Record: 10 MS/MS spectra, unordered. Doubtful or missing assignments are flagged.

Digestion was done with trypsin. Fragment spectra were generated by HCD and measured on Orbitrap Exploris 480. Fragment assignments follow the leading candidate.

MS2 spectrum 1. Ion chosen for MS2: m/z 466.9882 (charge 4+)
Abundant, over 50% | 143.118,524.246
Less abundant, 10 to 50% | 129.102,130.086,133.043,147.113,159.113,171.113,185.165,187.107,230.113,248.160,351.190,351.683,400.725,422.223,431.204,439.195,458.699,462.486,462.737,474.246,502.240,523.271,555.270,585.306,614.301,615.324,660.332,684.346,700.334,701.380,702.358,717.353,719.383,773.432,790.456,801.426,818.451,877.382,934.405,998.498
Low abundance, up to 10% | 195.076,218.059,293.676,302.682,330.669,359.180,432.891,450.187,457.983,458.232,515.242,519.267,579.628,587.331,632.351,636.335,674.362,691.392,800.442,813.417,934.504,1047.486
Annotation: y1 (147.113), y2 (248.160), y4 (422.223), y5 (523.271), y6 (660.332), y6++ (330.669), y7 (717.353), y7++ (359.180), y8 (877.382), y8++ (439.195), y9 (934.405), y10 (1047.486), y10++ (524.246), y16+++ (579.628), b4 (519.267), b5 (632.351), b6 (719.383), b7 (818.451), y1-H2O (129.102), y1-NH3 (130.086), y9-H2O++ (458.699), y10-H2O++ (515.242), b3-NH3 (431.204), b4-NH3 (502.240), b5-NH3 (615.324), b6-NH3 (702.358), b6-H2O++ (351.190), b6-NH3++ (351.683), b7-H2O (800.442), b7-NH3 (801.426), b7-H2O++ (400.725), a6 (691.392), a7 (790.456), precursor-H2O++++ (462.486), precursor-NH3++++ (462.737), int(LG-CO) (143.118), int(SV-CO) (159.113), int(LG) (171.113), int(SV) (187.107), int(GC[Carbamidomethyl]) (218.059), C(cam) immonium (133.043)
Proposed sequence: QYRALSVLGC[Carbamidomethyl]GHTSSTK
Estimated confidence: 99%
Monoisotopic mass: 1863.9261 Da
Explained intensity: 77%

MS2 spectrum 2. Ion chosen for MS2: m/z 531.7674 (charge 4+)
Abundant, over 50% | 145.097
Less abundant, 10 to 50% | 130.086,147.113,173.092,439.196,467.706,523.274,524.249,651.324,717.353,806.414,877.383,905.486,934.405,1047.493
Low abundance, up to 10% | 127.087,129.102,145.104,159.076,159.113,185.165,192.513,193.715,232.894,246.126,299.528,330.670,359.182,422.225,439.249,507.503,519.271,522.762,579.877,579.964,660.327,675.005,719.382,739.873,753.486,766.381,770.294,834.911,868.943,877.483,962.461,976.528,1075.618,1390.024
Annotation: y1 (147.113), y4 (422.225), y5 (523.274), y6 (660.327), y6++ (330.670), y7 (717.353), y7++ (359.182), y8 (877.383), y8++ (439.196), y9 (934.405), y9++ (467.706), y10 (1047.493), y10++ (524.249), y16++ (868.943), y18+++ (651.324), y19+++ (675.005), b2 (173.092), y1-H2O (129.102), y1-NH3 (130.086), a2 (145.097), int(AS) (159.076), int(QYRA) (519.271)
Proposed sequence: TASQYRALSVLGC[Carbamidomethyl]GHTSSTK
Estimated confidence: 99%
Monoisotopic mass: 2123.0430 Da
Explained intensity: 68%

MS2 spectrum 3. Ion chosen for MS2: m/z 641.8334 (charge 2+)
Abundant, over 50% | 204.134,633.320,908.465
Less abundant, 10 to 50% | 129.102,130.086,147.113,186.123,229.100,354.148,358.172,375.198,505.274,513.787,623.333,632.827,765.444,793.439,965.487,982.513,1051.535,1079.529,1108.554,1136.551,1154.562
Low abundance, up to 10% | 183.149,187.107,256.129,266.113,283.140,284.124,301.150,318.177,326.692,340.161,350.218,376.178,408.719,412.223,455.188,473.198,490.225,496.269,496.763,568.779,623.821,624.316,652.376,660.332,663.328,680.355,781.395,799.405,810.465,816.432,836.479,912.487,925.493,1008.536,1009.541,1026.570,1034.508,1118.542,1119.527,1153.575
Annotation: y1 (147.113), y2 (204.134), y3 (318.177), y4 (375.198), y5 (490.225), y7 (660.332), y8 (816.432), y8++ (408.719), y10 (1026.570), y10++ (513.787), b3 (354.148), b5 (623.333), b6 (680.355), b7 (793.439), b8 (908.465), b9 (965.487), b10 (1079.529), b11 (1136.551), b11++ (568.779), y1-H2O (129.102), y1-NH3 (130.086), y2-H2O (186.123), y2-NH3 (187.107), y3-NH3 (301.150), y4-NH3 (358.172), y5-NH3 (473.198), y8-NH3 (799.405), y9-NH3 (912.487), y10-NH3 (1009.541), y10-NH3++ (505.274), b6-NH3 (663.328), b11-H2O (1118.542), b11-NH3 (1119.527), a2 (229.100), a7 (765.444), a10 (1051.535), a11 (1108.554), precursor-H2O++ (632.827), precursor-NH3++ (633.320), int(PIRGID) (652.376)
Proposed sequence: C[Pyro-carbamidomethyl]LPIRGIDGNGK
Estimated confidence: 75%

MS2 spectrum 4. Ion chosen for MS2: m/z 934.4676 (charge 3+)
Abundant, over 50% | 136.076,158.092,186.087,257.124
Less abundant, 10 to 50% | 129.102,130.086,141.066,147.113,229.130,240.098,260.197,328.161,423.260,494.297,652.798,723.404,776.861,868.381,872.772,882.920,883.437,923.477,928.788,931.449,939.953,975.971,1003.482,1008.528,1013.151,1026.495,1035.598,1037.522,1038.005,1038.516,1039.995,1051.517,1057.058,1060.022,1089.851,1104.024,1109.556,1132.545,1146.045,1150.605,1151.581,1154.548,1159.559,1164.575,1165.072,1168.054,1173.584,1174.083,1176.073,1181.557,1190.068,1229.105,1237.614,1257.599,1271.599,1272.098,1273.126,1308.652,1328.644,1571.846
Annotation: y1 (147.113), y2 (260.197), y3 (423.260), y4 (494.297), y6 (723.404), y8 (923.477), y9 (1037.522), y10 (1150.605), y17++ (1003.482), y18++ (1060.022), y19++ (1109.556), y20++ (1173.584), y21++ (1237.614), y22++ (1273.126), y23++ (1308.652), y23+++ (872.772), b2 (186.087), b3 (257.124), b4 (328.161), y1-H2O (129.102), y1-NH3 (130.086), y18-NH3++ (1051.517), y20-H2O++ (1164.575), y20-NH3++ (1165.072), y21-NH3++ (1229.105), b3-NH3 (240.098), a2 (158.092), a3 (229.130), precursor-NH3+++ (928.788), Y immonium (136.076), y9 iso1 (1038.516), y20++ iso1 (1174.083)
Proposed sequence: NAAAQQVLLENNFTVINAEQTAYLK + a potassium ion in place of a proton (+37.956 Da) (site open)
Estimated confidence: 90%

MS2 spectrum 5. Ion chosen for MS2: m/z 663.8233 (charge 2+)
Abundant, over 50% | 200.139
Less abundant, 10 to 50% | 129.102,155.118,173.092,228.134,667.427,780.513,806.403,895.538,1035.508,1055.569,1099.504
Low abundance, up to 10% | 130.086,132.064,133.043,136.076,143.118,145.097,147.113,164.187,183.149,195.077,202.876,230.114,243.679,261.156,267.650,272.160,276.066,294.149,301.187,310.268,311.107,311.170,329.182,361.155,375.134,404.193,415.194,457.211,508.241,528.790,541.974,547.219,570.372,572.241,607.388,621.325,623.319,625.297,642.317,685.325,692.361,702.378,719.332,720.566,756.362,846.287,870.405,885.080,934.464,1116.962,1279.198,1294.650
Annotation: y1 (147.113), y2 (294.149), y3 (457.211), y4 (572.241), y5 (685.325), y6 (756.362), y7 (870.405), y9 (1099.504), b2 (228.134), b3 (329.182), b6 (642.317), y1-H2O (129.102), y1-NH3 (130.086), y4-CH4SO (508.241), y5-CH4SO (621.325), y6-CH4SO (692.361), y7-CH4SO (806.403), y8-CH4SO (934.464), y9-CH4SO (1035.508), b3-H2O (311.170), b6-NH3 (625.297), a2 (200.139), a3 (301.187), int(TQ) (230.114), int(YM[Oxidation]) (311.107), int(TQNA) (415.194), Y immonium (136.076)
Proposed sequence: [Carbamidomethyl]-GITQNALDYM[Oxidation]K
Estimated confidence: 65%

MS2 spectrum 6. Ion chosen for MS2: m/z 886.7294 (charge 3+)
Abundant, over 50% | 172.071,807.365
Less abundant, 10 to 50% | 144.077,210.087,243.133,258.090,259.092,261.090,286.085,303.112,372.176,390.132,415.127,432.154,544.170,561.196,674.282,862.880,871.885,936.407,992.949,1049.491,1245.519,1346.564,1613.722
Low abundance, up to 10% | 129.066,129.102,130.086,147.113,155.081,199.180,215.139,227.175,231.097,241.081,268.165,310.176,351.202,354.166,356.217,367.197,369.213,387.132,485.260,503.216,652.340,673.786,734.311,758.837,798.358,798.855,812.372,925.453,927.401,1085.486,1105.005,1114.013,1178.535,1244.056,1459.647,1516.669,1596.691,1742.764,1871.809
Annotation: y1 (147.113), y2 (310.176), y3 (367.197), y5 (652.340), y6 (812.372), y7 (925.453), y8 (1085.486), y9 (1245.519), y10 (1346.564), y10++ (673.786), y11 (1459.647), y12 (1516.669), y12++ (758.837), y13 (1613.722), y13++ (807.365), y14 (1742.764), y14++ (871.885), y15 (1871.809), y15++ (936.407), y16++ (992.949), y17++ (1049.491), y18++ (1114.013), y19++ (1178.535), y20++ (1244.056), b1 (172.071), b2 (303.112), b3 (432.154), b4 (561.196), b5 (674.282), y1-H2O (129.102), y1-NH3 (130.086), y13-NH3 (1596.691), y13-H2O++ (798.358), y13-NH3++ (798.855), y14-H2O++ (862.880), y15-H2O++ (927.401), y18-H2O++ (1105.005), b2-NH3 (286.085), b3-NH3 (415.127), b4-NH3 (544.170), a1 (144.077), int(PG) (155.081), int(LI-CO) (199.180), int(LT) (215.139), int(LI) (227.175), int(EE-CO) (231.097), int(EE-H2O) (241.081), int(EL) (243.133), int(EE) (259.092), int(ME) (261.090), int(PGL) (268.165), int(EEL-H2O) (354.166), int(ELI) (356.217), int(PGLT) (369.213), int(EEL) (372.176), int(MEE) (390.132), int(EELI) (485.260), int(MEEL) (503.216)
Proposed sequence: [Carbamyl]-QMEELIEEPGLTC[Carbamidomethyl]C[Carbamidomethyl]IC[Carbamidomethyl]REGYK
Estimated confidence: 90%
Monoisotopic mass: 2657.1594 Da
Explained intensity: 95%

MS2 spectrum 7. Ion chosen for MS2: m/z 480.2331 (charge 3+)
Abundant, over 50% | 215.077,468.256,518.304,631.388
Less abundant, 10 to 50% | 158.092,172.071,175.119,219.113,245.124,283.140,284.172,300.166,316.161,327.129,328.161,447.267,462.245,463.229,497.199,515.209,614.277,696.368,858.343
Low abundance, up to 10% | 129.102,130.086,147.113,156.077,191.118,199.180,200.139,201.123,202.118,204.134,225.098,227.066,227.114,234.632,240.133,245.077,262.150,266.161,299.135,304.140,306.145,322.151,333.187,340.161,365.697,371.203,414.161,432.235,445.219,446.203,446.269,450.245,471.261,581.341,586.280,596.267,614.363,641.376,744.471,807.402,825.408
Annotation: y1 (147.113), y2 (284.172), y3 (371.203), y4 (468.256), y4++ (234.632), y5 (581.341), y6 (696.368), y7 (825.408), b5 (515.209), b6 (614.277), b8 (858.343), y1-H2O (129.102), y1-NH3 (130.086), y2-H2O (266.161), y4-H2O (450.245), y7-H2O (807.402), b3-H2O (327.129), b4-H2O (414.161), b5-H2O (497.199), b6-H2O (596.267), a6 (586.280), int(PSH-H2O) (304.140), int(PSH) (322.151)
Proposed sequence: NTEST[Dehydrated]VEDIPSHK
Estimated confidence: 35%
Alternative assignments: NT[Dehydrated]ESTVEDIPSHK (prob. 20%); NTES[Dehydrated]TVEDIPSHK (prob. 20%); NTE[Dehydrated]STVEDIPSHK (prob. 10%)
The site of the modification is ambiguous.

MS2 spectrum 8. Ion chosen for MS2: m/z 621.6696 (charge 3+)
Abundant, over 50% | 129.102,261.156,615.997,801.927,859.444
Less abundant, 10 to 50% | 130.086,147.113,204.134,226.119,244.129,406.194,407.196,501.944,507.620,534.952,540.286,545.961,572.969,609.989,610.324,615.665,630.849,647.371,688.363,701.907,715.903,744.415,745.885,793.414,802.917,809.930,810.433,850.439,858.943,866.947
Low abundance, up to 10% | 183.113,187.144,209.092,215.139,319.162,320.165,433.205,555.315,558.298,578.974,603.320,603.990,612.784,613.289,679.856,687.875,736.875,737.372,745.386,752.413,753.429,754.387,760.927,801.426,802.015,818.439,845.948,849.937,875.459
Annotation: y1 (147.113), y2 (261.156), y4 (433.205), y7 (754.387), y14++ (760.927), y14+++ (507.620), y15++ (818.439), y15+++ (545.961), y16++ (875.459), b10++ (555.315), b12++ (647.371), b13++ (715.903), b14++ (744.415), b15++ (801.927), b16++ (858.943), y1-H2O (129.102), y1-NH3 (130.086), y2-NH3 (244.129), y14-NH3++ (752.413), y15-NH3++ (809.930), y16-NH3++ (866.947), b15-NH3++ (793.414), b16-H2O++ (849.937), b16-NH3++ (850.439), precursor-H2O+++ (615.665), precursor-NH3+++ (615.997), y15-NH3++ iso1 (810.433), b16++ iso1 (859.444)
Proposed sequence: LNN[Deamidated]GRVANLRIAHGDNK
Estimated confidence: 95%
Monoisotopic mass: 1861.9871 Da
Explained intensity: 59%

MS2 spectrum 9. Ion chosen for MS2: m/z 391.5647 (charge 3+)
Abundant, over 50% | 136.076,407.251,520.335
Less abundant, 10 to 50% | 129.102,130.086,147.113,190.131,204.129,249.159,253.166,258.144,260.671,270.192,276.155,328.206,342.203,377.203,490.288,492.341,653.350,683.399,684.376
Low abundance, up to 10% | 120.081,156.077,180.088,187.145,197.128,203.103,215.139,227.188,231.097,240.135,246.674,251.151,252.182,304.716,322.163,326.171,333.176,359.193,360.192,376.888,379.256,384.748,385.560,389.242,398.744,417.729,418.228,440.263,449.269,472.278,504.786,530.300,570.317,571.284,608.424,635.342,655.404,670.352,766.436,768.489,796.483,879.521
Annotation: y1 (147.113), y2 (276.155), y3 (377.203), y4 (490.288), y5 (653.350), y6 (766.436), y8++ (530.300), b2 (270.192), b3 (407.251), b3++ (204.129), b4 (520.335), b4++ (260.671), b5 (683.399), b5++ (342.203), b6 (796.483), b6++ (398.744), b7++ (449.269), y1-H2O (129.102), y1-NH3 (130.086), y2-H2O (258.144), y3-H2O (359.193), y4-H2O (472.278), y5-H2O (635.342), b2-H2O (252.182), b2-NH3 (253.166), b3-H2O (389.242), b7-H2O (879.521), b7-H2O++ (440.263), b8-H2O++ (504.786), a3 (379.256), a4 (492.341), a5 (655.404), a6 (768.489), precursor-H2O+++ (385.560), int(LT-CO) (187.145), int(LT-H2O) (197.128), int(TE-CO) (203.103), int(LT) (215.139), int(TE) (231.097), int(HL) (251.151), int(RHLY) (570.317), Y immonium (136.076)
Proposed sequence: LRHLYLTEK
Estimated confidence: 99%
Monoisotopic mass: 1171.6713 Da
Explained intensity: 84%

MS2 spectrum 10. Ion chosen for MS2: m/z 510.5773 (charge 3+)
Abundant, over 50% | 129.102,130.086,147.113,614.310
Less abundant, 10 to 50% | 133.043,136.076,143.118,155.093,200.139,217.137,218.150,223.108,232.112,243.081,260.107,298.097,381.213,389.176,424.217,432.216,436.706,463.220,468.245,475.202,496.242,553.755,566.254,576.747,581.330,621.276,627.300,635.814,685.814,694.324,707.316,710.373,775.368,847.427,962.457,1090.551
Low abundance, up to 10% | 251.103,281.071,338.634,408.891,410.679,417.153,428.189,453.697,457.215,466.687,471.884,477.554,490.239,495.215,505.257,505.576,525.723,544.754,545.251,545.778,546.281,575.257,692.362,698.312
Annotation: y1 (147.113), y2 (218.150), y3 (381.213), y4 (468.245), y5 (581.330), y6 (710.373), y7 (847.427), y7++ (424.217), y8 (962.457), y9 (1090.551), y9++ (545.778), y10++ (614.310), y11++ (694.324), y11+++ (463.220), b6++ (410.679), b7++ (475.202), b9++ (575.257), y1-H2O (129.102), y1-NH3 (130.086), y2-H2O (200.139), y6-H2O (692.362), y11-NH3++ (685.814), b7-NH3++ (466.687), b9-H2O++ (566.254), int(SY-CO) (223.108), int(SY) (251.103), int(C[Carbamidomethyl]H) (298.097), int(DHEI) (495.215), C(cam) immonium (133.043), Y immonium (136.076), y9++ iso1 (546.281)
Proposed sequence: [Carbamyl]-VC[Carbamidomethyl]HKDHEISYAK
Estimated confidence: 70%